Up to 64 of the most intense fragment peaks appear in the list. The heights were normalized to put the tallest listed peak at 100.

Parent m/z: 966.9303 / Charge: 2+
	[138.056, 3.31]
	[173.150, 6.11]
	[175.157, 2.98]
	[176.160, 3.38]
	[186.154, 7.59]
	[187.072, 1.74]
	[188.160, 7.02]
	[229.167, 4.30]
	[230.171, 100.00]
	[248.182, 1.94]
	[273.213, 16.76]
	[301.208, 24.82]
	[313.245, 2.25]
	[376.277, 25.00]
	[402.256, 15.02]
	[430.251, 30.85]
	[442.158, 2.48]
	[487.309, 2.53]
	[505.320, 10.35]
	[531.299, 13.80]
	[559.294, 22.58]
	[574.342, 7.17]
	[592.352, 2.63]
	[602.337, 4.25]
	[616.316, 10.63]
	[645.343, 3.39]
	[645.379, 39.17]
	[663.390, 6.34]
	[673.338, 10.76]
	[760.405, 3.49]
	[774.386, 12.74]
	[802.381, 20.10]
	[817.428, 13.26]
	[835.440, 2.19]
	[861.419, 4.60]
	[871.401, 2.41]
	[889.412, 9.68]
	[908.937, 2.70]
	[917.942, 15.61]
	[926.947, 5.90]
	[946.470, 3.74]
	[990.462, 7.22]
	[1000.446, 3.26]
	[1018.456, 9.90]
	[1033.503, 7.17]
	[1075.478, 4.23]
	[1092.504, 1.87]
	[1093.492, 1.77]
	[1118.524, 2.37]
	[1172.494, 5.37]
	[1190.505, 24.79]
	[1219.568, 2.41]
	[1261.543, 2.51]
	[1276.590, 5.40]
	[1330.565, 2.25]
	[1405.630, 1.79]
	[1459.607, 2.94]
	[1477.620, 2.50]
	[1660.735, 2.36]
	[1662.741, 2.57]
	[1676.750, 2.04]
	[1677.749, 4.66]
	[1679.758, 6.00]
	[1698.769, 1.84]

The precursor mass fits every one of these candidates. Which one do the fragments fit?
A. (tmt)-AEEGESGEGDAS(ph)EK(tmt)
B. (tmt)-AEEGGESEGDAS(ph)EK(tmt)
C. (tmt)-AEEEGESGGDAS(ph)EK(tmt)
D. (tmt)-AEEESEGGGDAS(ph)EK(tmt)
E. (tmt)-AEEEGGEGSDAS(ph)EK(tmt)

The answer is B, (tmt)-AEEGGESEGDAS(ph)EK(tmt). Series b and y, matched ions: 11 for A, 13 for B, 9 for C, 9 for D and 9 for E.

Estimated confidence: high
Fragment assignments:
tag ion 230.171
y4-H3PO4 645.379
b2 430.251
y1 376.277
b1 301.208
b10 1190.505
b3 559.294
b6 802.381
a1 273.213
p-H3PO4^2 917.942
a2 402.256
a3 531.299
y6-H3PO4 817.428
a6 774.386
b5 673.338
b4 616.316
y2 505.320
b8 1018.456
b7 889.412
a8 990.462
y3-H3PO4 574.342
y8-H3PO4 1033.503
y11-H3PO4 1276.590
b10-H2O 1172.494
a7 861.419
b9 1075.478
y7-H3PO4 946.470
y5-H3PO4 760.405
a5 645.343
b8-H2O 1000.446
b13-H3PO4 1459.607
y2-H2O 487.309
b11 1261.543
b7-H2O 871.401
y10-H3PO4 1219.568
b12-H3PO4 1330.565
y12-H3PO4 1405.630
internal EG 187.072